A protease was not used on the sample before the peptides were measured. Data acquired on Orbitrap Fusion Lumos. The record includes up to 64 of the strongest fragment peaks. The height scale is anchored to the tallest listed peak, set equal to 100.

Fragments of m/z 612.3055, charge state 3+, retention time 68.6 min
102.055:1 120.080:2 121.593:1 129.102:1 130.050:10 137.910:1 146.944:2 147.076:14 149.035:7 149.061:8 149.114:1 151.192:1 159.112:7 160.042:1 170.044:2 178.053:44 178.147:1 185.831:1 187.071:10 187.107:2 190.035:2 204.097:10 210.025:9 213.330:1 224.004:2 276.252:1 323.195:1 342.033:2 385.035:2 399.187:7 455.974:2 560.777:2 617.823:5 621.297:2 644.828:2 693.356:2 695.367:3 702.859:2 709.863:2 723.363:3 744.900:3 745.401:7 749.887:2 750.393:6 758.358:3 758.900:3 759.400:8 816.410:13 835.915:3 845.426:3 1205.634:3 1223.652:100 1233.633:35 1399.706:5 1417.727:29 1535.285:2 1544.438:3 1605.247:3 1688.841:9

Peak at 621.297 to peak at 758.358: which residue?
The step is 137.061; histidine (H) has residue mass 137.059 and matches it.

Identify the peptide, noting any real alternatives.
SVDYRHKFSLPSVDGQ [secure, 99%]

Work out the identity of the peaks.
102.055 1 unknown
120.080 2 Imm-F
121.593 1 unknown
129.102 1 unknown
130.050 10 y1-NH3
137.910 1 unknown
146.944 2 unknown
147.076 14 y1
149.035 7 unknown
149.061 8 unknown
149.114 1 unknown
151.192 1 unknown
159.112 7 a2
160.042 1 unknown
170.044 2 unknown
178.053 44 unknown
178.147 1 unknown
185.831 1 unknown
187.071 10 y2-NH3
187.107 2 b2
190.035 2 unknown
204.097 10 y2
210.025 9 unknown
213.330 1 unknown
224.004 2 unknown
276.252 1 unknown
323.195 1 unknown
342.033 2 unknown
385.035 2 unknown
399.187 7 PSVD internal
455.974 2 unknown
560.777 2 b9^2+
617.823 5 unknown
621.297 2 b5
644.828 2 unknown
693.356 2 unknown
695.367 3 unknown
702.859 2 unknown
709.863 2 unknown
723.363 3 unknown
744.900 3 unknown
745.401 7 unknown
749.887 2 b13-H2O^2+
750.393 6 b13-NH3^2+
758.358 3 b6
758.900 3 b13^2+
759.400 8 unknown
816.410 13 b14^2+
835.915 3 b15-H2O^2+
845.426 3 unknown
1205.634 3 a10
1223.652 100 unknown
1233.633 35 b10
1399.706 5 b12-H2O
1417.727 29 b12
1535.285 2 unknown
1544.438 3 unknown
1605.247 3 unknown
1688.841 9 b15

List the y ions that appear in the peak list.
y1 and y2.

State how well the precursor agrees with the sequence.
The calculated m/z equals 612.3076; accordingly, the error equals -3.4 ppm.

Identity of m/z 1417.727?
The ion at m/z 1417.727 is b12, corresponding to the first 12 residues (SVDYRHKFSLPS), charge 1+.

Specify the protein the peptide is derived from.
Cytokine receptor common subunit gamma (IL2RG, P31785), residues 201 to 216.